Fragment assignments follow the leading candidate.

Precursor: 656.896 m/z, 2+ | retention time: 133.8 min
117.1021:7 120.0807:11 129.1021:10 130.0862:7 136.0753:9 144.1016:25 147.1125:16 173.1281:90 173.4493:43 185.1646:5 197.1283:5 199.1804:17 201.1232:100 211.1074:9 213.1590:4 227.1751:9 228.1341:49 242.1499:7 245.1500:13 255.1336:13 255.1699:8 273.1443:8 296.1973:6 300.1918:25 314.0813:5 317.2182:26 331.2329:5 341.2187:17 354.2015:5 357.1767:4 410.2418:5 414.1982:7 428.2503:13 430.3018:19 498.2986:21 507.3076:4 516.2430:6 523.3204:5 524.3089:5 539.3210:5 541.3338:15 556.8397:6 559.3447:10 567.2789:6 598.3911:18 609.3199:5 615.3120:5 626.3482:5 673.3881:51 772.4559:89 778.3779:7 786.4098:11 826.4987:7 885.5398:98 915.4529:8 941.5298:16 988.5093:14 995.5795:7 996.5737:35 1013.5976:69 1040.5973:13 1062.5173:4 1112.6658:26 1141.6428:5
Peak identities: y1 147.1125; y3 317.2182; y4 430.3018; y5 559.3447; y6 673.3881; y7 772.4559; y8 885.5398; y9 1013.5976; y9^2 507.3076; y10 1112.6658; y10^2 556.8397; b2 201.1232; b3 300.1918; b4 428.2503; b5 541.3338; b9 996.5737; y1-H2O 129.1021; y1-NH3 130.0862; y9-H2O 995.5795; y9-H2O^2 498.2986; b4-H2O 410.2418; b5-H2O 523.3204; b5-NH3 524.3089; a2 173.1281; int LV-CO 185.1646; int LV 213.1590; int VQ 228.1341; int QL 242.1499; int LVQ 341.2187; int NEL 357.1767; int NELG 414.1982
Top hit: SLVQLVNELGIK
Confidence in the match: confident, 99%
Mods: none
Bonds covered: 9 of 11

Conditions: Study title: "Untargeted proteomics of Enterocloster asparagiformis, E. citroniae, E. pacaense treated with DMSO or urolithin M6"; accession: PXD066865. Sample conditions: material: cell lysate; treatment: vehicle (DMSO); time: 4 h. Digestion was done with trypsin. Measured on Orbitrap Fusion.